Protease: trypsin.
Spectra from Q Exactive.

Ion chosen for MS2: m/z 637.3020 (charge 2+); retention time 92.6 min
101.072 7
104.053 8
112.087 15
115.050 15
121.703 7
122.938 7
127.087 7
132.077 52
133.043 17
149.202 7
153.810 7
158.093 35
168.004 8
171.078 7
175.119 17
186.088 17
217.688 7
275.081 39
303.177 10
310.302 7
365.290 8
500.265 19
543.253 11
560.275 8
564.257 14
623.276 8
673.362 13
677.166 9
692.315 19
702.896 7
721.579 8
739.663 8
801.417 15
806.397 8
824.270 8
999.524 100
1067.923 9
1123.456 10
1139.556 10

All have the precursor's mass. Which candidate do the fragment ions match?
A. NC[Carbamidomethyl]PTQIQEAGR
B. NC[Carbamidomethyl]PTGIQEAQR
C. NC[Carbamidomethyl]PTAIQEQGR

NC[Carbamidomethyl]PTQIQEAGR, option A.

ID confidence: almost certain
Explained peaks: 101.072 (imm(Q)); 112.087 (imm(R-NH3)); 133.043 (imm(C(cam))); 158.093 (y1-NH3); 175.119 (y1); 275.081 (b2); 303.177 (y3); 500.265 (y9++); 543.253 (y5-NH3); 560.275 (y5); 673.362 (y6); 801.417 (y7); 999.524 (y9)